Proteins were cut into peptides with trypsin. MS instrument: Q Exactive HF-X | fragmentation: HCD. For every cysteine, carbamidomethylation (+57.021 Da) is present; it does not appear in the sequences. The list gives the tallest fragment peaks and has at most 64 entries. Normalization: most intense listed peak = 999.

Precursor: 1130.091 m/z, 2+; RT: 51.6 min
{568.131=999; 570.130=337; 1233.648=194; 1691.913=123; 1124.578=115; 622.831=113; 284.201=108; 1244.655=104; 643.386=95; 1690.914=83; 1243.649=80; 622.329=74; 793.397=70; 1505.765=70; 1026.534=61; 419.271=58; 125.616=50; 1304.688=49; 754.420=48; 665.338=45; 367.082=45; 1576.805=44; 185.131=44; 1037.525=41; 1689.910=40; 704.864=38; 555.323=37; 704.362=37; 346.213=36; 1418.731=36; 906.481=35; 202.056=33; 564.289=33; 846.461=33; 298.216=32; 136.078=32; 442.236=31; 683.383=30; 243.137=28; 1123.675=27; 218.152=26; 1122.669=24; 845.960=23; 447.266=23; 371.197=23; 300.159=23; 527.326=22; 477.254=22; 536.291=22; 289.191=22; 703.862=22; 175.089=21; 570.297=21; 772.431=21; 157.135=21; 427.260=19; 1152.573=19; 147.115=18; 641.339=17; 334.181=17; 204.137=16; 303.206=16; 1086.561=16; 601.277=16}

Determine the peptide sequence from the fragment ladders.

The precursor at m/z 1130.091, charge 2+, has a neutral mass of 2258.167 Da.

With water plus a proton (19.018) as the starting point, the y ladder from the C-terminus reads:
y1 147.115: +128.097 = K
y2 218.152: +71.037 = A
y3 289.191: +71.039 = A
y4 346.213: +57.022 = G
y5 477.254: +131.041 = M
y6 564.289: +87.035 = S
y7 665.338: +101.049 = T
y8 793.397: +128.059 = Q
y9 906.481: +113.084 = L/I
y10 1037.525: +131.044 = M
y12 1233.648: +196.123 = a mass that would fit P + V
y13 1304.688: +71.040 = A
y14 1418.731: +114.043 = N
y15 1505.765: +87.034 = S
y16 1576.805: +71.040 = A
From the end of the y ladder to the whole peptide (MH+): 682.37 = an unread stretch

From a start of one proton (1.007), the b ions read from the N-terminal end:
b2 185.131: +184.124 = a mass that would fit A + L/I
b3 298.216: +113.085 = L/I
b4 427.260: +129.044 = E
b? 555.323: +128.063 = a mass that would fit Q, or A + G
b? 683.383: +128.060 = Q
b? 754.420: +71.037 = A
b? 1026.534: +272.114 = an unread stretch

That gives [184.124]LE[128.063]QASNA[196.123]MLQTSMGAAK; these steps do not settle the rest. Each L may be isoleucine.

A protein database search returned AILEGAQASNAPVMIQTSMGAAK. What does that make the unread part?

The gap of 184.124 is AI, calculated 184.121.
The gap of 128.063 is GA, calculated 128.059.
The gap of 196.123 is PV, calculated 196.121.
Peptide mass: 2258.140 Da (calculated).

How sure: 0.99
Annotation:
y1 147.12
a2 157.14
b2 185.13
y2 218.15
y3 289.19
b3 298.22
int LEG 300.16
y4 346.21
int LEGA 371.20
b4 427.26
y5 477.25
a6 527.33
b6 555.32
y6 564.29
y7 665.34
b7 683.38
b8 754.42
y8 793.40
y9 906.48
b11 1026.53
y10 1037.53
y12 1233.65
y13 1304.69
y14 1418.73
y15 1505.77
y16 1576.81